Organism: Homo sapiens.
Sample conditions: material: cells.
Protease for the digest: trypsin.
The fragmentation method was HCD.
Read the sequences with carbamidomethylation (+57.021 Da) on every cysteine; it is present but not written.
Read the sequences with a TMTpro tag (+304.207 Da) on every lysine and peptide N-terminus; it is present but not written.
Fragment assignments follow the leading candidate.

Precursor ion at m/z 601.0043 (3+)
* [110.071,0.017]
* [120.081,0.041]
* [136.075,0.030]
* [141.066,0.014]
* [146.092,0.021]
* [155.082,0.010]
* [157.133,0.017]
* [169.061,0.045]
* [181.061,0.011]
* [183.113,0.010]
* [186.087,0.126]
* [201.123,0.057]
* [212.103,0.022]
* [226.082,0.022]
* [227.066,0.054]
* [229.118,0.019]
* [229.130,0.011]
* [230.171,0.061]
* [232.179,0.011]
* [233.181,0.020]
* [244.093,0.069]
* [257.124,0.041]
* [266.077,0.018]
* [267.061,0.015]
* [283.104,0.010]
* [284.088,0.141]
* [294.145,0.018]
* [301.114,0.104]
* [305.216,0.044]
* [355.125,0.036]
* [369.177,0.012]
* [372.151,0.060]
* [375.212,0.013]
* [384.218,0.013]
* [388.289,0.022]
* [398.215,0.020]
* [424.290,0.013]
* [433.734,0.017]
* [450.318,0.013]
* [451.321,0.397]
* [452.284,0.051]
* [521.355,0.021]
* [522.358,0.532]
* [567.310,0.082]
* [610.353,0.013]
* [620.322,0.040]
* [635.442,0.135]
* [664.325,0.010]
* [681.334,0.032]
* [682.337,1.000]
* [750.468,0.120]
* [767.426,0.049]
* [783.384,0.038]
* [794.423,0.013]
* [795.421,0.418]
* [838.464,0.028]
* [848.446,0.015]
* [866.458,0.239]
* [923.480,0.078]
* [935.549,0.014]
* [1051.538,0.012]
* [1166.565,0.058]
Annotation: 451.321 (y1 +K), 522.358 (y2 +A), 635.442 (y3 +L), 750.468 (y4 +D), 935.549 (y6 +GQ), 452.284 (b1 +F), 567.310 (b2 +D), 682.337 (b3 +D), 795.421 (b4 +I), 866.458 (b5 +A), 923.480 (b6 +G), 1051.538 (b7 +Q), 1166.565 (b8 +D), 664.325 (b3-H2O), 848.446 (b5-H2O), 424.290 (a1), 767.426 (a4), 838.464 (a5), 186.087 (internal GQ), 201.123 (internal DI-CO), 229.118 (internal DI), 244.093 (internal QD), 257.124 (internal AGQ), 301.114 (internal GQD), 372.151 (internal AGQD), 120.081 (immonium F), 305.216 (intact tag)
First choice: FDDIAGQDLAK
Confidence in the match: 0.99
Modifications: only the fixed ones
Molecular formula: C68[13C]14H131N15[15N]4O25
Calculated monoisotopic mass: 1799.9915 Da
Matched intensity: 81%
Backbone bonds with an ion: 10 of 10
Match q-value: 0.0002
From protein: Spastin (SPAST, Q9UBP0)
Protein's organism: Homo sapiens
Measured neutral mass: 1799.991 Da
Order taken from the database: none